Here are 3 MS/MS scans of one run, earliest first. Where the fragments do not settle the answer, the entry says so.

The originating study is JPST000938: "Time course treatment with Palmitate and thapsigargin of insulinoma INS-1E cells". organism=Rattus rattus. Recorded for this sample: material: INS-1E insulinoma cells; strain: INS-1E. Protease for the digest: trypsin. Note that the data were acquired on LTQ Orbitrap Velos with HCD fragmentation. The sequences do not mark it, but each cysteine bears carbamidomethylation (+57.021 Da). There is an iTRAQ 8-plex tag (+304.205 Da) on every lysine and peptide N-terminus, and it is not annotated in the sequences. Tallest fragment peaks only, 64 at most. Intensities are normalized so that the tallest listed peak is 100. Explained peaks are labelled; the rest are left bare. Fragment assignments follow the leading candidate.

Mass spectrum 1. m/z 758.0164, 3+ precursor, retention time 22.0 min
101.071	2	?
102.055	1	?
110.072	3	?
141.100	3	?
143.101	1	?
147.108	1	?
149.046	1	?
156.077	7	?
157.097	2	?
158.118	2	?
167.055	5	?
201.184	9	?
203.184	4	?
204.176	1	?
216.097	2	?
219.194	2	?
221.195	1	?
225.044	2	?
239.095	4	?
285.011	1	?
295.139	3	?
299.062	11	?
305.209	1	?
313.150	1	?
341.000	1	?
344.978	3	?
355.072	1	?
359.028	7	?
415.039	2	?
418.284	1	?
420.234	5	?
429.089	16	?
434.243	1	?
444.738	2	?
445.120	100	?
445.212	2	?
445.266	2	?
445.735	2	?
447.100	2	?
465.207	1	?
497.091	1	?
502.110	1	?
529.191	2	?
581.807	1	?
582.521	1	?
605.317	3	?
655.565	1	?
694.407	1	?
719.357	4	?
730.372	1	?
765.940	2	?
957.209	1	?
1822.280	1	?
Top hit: none found

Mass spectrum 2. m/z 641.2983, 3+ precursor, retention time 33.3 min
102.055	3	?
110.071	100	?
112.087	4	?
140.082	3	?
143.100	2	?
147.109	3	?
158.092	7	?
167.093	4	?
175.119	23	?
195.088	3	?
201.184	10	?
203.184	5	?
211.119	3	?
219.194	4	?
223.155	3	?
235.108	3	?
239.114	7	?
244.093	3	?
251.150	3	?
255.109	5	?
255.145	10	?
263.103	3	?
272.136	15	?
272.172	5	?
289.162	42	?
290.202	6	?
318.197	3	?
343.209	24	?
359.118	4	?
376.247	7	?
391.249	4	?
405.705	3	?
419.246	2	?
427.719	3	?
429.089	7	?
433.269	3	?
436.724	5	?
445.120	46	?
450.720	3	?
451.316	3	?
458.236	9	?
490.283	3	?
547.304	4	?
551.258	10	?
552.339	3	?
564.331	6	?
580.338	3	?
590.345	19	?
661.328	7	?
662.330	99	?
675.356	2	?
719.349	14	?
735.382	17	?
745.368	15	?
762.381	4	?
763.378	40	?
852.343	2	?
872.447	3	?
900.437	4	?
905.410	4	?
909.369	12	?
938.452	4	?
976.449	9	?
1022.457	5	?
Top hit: no peptide assigned

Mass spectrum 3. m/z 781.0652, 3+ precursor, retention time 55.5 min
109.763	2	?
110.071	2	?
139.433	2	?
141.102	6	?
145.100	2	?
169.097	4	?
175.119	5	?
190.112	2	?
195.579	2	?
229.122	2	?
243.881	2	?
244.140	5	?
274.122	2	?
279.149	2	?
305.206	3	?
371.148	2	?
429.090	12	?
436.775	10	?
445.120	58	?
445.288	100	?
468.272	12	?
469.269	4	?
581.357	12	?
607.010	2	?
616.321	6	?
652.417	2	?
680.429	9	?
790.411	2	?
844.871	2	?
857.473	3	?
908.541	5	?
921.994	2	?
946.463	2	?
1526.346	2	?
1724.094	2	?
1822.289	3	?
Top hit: unidentified